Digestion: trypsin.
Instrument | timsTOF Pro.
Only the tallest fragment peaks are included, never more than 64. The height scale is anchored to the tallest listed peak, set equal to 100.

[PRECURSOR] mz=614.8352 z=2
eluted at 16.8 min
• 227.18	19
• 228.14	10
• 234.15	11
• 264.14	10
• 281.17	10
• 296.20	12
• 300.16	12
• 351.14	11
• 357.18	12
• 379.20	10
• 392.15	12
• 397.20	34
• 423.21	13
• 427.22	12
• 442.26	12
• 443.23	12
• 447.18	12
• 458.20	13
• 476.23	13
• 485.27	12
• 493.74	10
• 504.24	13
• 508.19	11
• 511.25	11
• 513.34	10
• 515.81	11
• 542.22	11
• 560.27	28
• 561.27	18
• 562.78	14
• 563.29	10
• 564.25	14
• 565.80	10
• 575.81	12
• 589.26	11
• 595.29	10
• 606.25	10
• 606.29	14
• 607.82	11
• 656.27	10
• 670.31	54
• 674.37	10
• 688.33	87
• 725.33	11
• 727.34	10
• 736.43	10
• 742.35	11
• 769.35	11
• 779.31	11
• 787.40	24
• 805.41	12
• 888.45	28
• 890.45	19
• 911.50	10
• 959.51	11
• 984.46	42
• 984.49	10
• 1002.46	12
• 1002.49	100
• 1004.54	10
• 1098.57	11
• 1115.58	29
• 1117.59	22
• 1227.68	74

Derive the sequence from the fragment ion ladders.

The precursor ion (m/z 614.8352, charge 2+) has a neutral mass of 1227.656 Da.

The y ladder begins at 19.018 (water plus a proton) and is read from the C-terminus:
y 560.27: +541.25 = a stretch of undetermined residues
y 688.33: +128.06 = Q
y 787.40: +99.07 = V
y 888.45: +101.05 = T
y 1002.49: +114.04 = N
y 1115.58: +113.09 = L/I
Gap from the last y ion to MH+: 113.08 = L/I

Together the steps give LLNTVQ[541.25], with each open stretch written as its mass. L stands for leucine or isoleucine, which have the same mass.

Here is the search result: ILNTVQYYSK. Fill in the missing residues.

YYSK weighs 541.254, for the gap of 541.25.
Peptide mass: 1227.650 Da (calculated).

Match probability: 99%
Fragment assignments:
- 560.27: y4+
- 688.33: y5+
- 787.40: y6+
- 888.45: y7+
- 1002.49: y8+
- 1115.58: y9+
- 379.20: y3-H2O+
- 984.49: y8-H2O+
- 443.23: NTVQ internal
- 542.22: QYYS internal